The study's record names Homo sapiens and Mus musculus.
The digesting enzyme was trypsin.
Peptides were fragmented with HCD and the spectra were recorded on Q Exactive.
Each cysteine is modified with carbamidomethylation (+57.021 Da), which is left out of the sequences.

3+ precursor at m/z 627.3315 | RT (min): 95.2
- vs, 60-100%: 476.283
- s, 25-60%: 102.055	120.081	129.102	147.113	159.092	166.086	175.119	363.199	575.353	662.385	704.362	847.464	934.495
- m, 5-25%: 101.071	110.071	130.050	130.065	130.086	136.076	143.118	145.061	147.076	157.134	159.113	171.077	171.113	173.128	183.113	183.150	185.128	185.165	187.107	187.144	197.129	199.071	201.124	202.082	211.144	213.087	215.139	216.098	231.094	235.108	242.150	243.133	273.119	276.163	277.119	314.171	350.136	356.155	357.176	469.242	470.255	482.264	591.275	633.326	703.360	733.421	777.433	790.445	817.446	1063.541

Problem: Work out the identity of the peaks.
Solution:
| m/z | ion |
|---|---|
| 175.119 | y1 +R |
| 276.163 | y2 +T |
| 363.199 | y3 +S |
| 476.283 | y4 +I |
| 575.353 | y5 +V |
| 662.385 | y6 +S |
| 733.421 | y7 +A |
| 790.445 | y8 +G |
| 847.464 | y9 +G |
| 934.495 | y10 +S |
| 1063.541 | y11 +E |
| 171.113 | b2 +IG |
| 633.326 | b6 |
| 704.362 | b7 +A |
| 817.446 | b8 +L |
| 143.118 | a2 |
| 145.061 | int SG |
| 157.134 | int LA-CO |
| 159.113 | int SV-CO |
| 173.128 | int IS-CO |
| 183.113 | int IS-H2O |
| 185.128 | int LA |
| 187.107 | int SV |
| 201.124 | int IS |
| 202.082 | int SGG |
| 215.139 | int LE-CO |
| 216.098 | int GAS |
| 235.108 | int YA |
| 242.150 | int GLA |
| 243.133 | int LE |
| 273.119 | int SGGA |
| 314.171 | int ALE |
| 350.136 | int ADY |
| 357.176 | int GLAD |
| 102.055 | immonium E |
| 136.076 | immonium Y |

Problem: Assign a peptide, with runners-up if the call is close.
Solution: IGLADYALESGGASVISTR
P(correct): 99%